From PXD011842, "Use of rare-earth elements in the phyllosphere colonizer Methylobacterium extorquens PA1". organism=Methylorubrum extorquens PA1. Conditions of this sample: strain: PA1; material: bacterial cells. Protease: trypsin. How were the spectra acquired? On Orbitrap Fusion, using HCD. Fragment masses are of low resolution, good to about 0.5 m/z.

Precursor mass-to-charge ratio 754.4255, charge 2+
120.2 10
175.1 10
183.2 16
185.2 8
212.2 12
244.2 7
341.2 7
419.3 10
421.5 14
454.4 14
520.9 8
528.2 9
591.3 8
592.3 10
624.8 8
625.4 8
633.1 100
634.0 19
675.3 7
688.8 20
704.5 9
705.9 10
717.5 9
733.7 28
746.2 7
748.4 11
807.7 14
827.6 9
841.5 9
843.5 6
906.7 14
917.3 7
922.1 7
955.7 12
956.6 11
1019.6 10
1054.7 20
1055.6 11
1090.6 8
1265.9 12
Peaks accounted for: 175.1 is y1, 591.3 is y5, 704.5 is y6, 841.5 is y7, 421.5 is y7²⁺, 955.7 is y8, 1054.7 is y9, 528.2 is y9²⁺, 633.1 is y11²⁺, 244.2 is b2, 341.2 is b3, 454.4 is b4, 120.2 is immonium F, 1055.6 is y9 13C
Proposed sequence: (+43.01)-AEPIVNHLFGLVR 85%; else another sequence or form 15%
Theoretical neutral mass: 1506.8307 Da | Bonds covered: 8 of 12 | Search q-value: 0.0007 | Neutral mass: 1506.836 Da